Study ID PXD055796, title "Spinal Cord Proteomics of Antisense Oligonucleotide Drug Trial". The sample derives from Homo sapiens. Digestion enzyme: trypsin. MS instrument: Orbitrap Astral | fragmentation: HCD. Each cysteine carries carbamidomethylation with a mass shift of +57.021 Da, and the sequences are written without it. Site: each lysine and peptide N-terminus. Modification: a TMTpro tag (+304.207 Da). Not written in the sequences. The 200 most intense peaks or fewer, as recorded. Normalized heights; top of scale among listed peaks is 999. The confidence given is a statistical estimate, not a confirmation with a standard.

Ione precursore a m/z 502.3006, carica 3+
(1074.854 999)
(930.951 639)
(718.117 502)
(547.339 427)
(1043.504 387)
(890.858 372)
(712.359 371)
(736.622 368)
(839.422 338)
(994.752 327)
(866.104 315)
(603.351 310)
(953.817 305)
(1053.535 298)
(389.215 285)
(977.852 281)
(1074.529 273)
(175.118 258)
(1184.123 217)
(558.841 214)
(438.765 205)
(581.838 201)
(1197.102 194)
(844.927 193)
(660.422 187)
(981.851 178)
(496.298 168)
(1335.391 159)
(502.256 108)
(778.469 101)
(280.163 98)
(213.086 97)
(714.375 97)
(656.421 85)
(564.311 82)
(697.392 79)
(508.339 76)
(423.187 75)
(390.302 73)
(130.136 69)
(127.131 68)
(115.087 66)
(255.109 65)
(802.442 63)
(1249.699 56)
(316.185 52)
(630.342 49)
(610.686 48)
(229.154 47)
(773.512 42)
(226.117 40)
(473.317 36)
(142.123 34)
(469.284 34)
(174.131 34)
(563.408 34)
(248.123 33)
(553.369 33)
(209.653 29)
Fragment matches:
| m/z | ion |
|---|---|
| 547.339 | b(2) |
| 603.351 | y(5) |
| 389.215 | y(3) |
| 175.118 | y(1) |
| 660.422 | b(3) |
| 496.298 | p-H2O+++ |
| 714.375 | y(6)-H2O |
| 390.302 | a(1) |
| 130.136 | reporter |
| 127.131 | reporter |
| 773.512 | b(4) |
Best match: LEILETIVDR (very high, 98%)
Explained intensity: 18%; Bond coverage: 6 of 9; Taxon: Homo sapiens; Observed mass: 1503.880 Da; Order taken from the database: L1-E2, T6-I7, V8-D9